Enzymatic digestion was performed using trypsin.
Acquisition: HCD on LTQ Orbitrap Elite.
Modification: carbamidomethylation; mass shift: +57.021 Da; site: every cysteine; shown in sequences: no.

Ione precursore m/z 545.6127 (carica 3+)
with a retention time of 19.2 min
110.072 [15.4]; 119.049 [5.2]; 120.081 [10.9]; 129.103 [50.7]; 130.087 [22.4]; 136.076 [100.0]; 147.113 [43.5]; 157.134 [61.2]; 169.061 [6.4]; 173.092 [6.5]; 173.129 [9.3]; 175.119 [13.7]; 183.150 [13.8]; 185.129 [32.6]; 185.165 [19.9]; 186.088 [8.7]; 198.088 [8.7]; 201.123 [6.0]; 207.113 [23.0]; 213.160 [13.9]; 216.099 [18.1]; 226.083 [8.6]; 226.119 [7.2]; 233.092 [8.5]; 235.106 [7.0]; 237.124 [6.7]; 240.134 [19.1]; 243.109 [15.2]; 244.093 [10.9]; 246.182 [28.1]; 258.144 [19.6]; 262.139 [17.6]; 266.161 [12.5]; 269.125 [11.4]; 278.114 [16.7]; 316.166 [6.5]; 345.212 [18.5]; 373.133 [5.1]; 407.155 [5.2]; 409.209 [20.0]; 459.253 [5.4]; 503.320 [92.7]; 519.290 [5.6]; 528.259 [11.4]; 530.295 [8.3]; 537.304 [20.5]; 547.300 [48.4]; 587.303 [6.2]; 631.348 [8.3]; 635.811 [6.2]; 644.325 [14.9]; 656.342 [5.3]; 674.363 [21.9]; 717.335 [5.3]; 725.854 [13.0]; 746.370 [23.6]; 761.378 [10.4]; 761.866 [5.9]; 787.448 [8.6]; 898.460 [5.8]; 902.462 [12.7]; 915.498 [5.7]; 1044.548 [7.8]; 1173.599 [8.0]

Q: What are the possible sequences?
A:
  LAYNEEQIHKFDK, probability 0.99

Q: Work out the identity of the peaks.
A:
| m/z | ion |
|---|---|
| 147.113 | y1 +K |
| 262.139 | y2 +D |
| 409.209 | y3 +F |
| 537.304 | y4 +K |
| 674.363 | y5 +H |
| 787.448 | y6 +I |
| 1044.548 | y8 +EQ |
| 1173.599 | y9 +E |
| 587.303 | y9++ |
| 644.325 | y10++ +N |
| 725.854 | y11++ +Y |
| 761.378 | y12++ +A |
| 185.129 | b2 +LA |
| 129.103 | y1-H2O |
| 130.087 | y1-NH3 |
| 519.290 | y4-H2O |
| 635.811 | y10-NH3++ |
| 717.335 | y11-NH3++ |
| 157.134 | a2 |
| 207.113 | int AY-CO |
| 216.099 | int NE-CO |
| 226.083 | int NE-H2O |
| 235.106 | int AY |
| 244.093 | int NE |
| 266.161 | int HK |
| 278.114 | int YN |
| 373.133 | int NEE |
| 407.155 | int YNE |
| 528.259 | int HKFD |
| 110.072 | H immonium |
| 120.081 | F immonium |
| 136.076 | Y immonium |

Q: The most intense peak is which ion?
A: You are looking at Y immonium at m/z 136.076, which corresponds to the immonium ion of tyrosine.

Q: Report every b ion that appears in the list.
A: b2.

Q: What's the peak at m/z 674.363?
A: m/z: 674.363 | Ion: y5 | Description: the last 5 residues (HKFDK), charge 1+

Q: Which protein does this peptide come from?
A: Serine/threonine-protein kinase TBK1 (TBK1, Q9UHD2), residues 575 to 587.